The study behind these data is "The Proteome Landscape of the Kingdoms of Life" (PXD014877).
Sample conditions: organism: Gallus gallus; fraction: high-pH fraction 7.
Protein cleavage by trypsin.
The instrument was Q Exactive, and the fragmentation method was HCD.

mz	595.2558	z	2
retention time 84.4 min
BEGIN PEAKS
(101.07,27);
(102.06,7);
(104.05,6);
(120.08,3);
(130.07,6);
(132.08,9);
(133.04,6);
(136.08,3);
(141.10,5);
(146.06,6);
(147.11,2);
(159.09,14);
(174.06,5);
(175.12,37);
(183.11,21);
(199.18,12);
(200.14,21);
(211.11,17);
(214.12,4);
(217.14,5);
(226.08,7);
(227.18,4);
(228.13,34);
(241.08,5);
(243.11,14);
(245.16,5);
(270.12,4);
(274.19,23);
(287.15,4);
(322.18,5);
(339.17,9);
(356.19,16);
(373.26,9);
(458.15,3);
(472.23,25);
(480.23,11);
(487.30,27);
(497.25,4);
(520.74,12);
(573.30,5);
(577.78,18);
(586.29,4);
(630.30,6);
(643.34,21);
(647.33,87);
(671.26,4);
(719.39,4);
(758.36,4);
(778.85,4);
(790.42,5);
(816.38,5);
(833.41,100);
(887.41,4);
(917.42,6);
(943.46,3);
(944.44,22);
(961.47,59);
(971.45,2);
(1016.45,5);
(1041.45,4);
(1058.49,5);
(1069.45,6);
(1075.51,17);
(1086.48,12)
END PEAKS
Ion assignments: 175.12 [y1+ +R]; 643.34 [y5+]; 322.18 [y5++]; 758.36 [y6+ +D]; 887.41 [y7+ +E]; 1016.45 [y8+ +E]; 174.06 [b1+ +(ac)-M]; 146.06 [a1+]; 102.06 [immonium E]; 104.05 [immonium M]
Putative peptide: (ac)-MEEDPELER
Match confidence: 90%
Alternative assignments: -
Modifications: acetylation on the N-terminus
Calculated monoisotopic mass: 1188.4969 Da
Precursor error: +0.1 ppm
Matched intensity: 12%
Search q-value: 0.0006
Source protein: DNA-directed RNA polymerases I and III subunit RPAC2 (LOC418927, A0A1D5PH57)
Organism: Gallus gallus
Measured neutral mass: 1188.497 Da
Likely co-fragmented peptide: LNQWC(cam)NVVR (2+), giving 228.13 [b2+]; 274.19 [y2+]; 356.19 [b3+]; 373.26 [y3+]; 487.30 [y4+]; 647.33 [y5+]; 833.41 [y6+]; 961.47 [y7+]; 1075.51 [y8+]